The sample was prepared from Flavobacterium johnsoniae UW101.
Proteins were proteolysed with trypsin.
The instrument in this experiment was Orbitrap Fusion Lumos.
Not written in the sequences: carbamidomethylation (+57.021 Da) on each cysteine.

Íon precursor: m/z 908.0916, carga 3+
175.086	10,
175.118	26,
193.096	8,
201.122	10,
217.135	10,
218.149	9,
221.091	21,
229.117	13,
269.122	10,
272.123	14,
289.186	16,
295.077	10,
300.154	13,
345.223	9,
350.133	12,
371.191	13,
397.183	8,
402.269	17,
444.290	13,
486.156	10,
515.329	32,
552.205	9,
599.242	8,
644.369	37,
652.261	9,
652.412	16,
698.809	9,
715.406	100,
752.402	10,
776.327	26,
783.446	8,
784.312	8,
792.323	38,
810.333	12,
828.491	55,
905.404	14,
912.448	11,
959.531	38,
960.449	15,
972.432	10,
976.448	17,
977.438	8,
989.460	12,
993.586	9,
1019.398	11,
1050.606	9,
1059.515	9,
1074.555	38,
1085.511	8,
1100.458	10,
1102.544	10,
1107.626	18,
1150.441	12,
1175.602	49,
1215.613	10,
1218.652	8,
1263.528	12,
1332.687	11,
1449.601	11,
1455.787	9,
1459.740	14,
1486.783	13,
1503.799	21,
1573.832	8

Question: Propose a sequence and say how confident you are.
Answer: YGEWLGCHM(ox)IGAGVTDMIAEAVVAR (0.85) or YGEW(ox)LGCHMIGAGVTDMIAEAVVAR (0.15)
Localization is not certain.

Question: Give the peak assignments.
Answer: 175.118 y1 | 193.096 a2 | 201.122 int VT | 221.091 b2 | 272.123 int AEA | 300.154 int EAV | 345.223 y3 | 350.133 b3 | 371.191 int AEAV | 444.290 y4 | 515.329 y5 | 644.369 y6 | 715.406 y7 | 828.491 y8 | 959.531 y9 | 1074.555 y10 | 1085.511 y21-17^2+ | 1150.441 b9 | 1175.602 y11 | 1263.528 b10 | 1459.740 y15

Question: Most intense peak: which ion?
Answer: m/z 715.406 is labelled y7, which refers to the last 7 residues (AEAVVAR), charge 1+.

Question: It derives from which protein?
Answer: Dihydrolipoyl dehydrogenase (Fjoh_4676, A5FAU2), residues 401 to 425.

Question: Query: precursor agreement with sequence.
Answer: The calculated m/z is 908.0977, so the error is -6.7 ppm.

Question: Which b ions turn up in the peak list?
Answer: b2, b3, b9 and b10.